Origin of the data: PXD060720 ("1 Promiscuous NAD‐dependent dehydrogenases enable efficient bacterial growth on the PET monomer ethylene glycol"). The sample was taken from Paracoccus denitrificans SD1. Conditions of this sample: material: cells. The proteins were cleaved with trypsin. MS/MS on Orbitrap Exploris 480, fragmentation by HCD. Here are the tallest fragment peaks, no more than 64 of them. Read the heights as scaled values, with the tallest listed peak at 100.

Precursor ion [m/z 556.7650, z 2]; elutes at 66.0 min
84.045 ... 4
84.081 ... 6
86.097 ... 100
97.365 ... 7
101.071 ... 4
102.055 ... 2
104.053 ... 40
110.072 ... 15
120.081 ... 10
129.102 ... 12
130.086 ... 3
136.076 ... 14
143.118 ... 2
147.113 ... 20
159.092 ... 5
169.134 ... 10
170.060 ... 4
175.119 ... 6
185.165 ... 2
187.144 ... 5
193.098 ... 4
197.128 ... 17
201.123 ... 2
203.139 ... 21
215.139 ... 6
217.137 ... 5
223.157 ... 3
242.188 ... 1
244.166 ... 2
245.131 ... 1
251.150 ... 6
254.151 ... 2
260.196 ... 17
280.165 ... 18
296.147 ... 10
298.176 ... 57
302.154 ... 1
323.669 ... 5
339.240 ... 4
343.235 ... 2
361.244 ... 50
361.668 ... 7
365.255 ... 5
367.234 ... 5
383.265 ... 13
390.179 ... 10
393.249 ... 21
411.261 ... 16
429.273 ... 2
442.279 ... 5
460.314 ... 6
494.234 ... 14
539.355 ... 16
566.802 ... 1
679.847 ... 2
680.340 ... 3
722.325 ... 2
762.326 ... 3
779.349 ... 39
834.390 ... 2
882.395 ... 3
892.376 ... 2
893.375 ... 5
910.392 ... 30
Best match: HLENPMGMLA (confidence 0.99)
PTMs: none
Error: +0.0 ppm
Cleavages seen: 6 of 9
Protein: Acetyltransferase component of pyruvate dehydrogenase complex (Pden_3890, A1B8W2)
Location: 425-434
Measured neutral mass: 1111.515 Da
Order not shown by the fragments: H1-L2, E3-N4, L9-A10
Identified fragments:
mz,ion
203.139,y2+
251.150,b2+
494.234,b4+
296.147,b5++
722.325,b6+
361.668,b6++
779.349,b7+
390.179,b7++
910.392,b8+
762.326,b7-NH3+
892.376,b8-H2O+
223.157,a2+
882.395,a8+
217.137,int(ML-CO)
245.131,int(ML)
302.154,int(GML)
84.045,imm(E-H2O)
86.097,imm(L/I)
102.055,imm(E)
104.053,imm(M)
110.072,imm(H)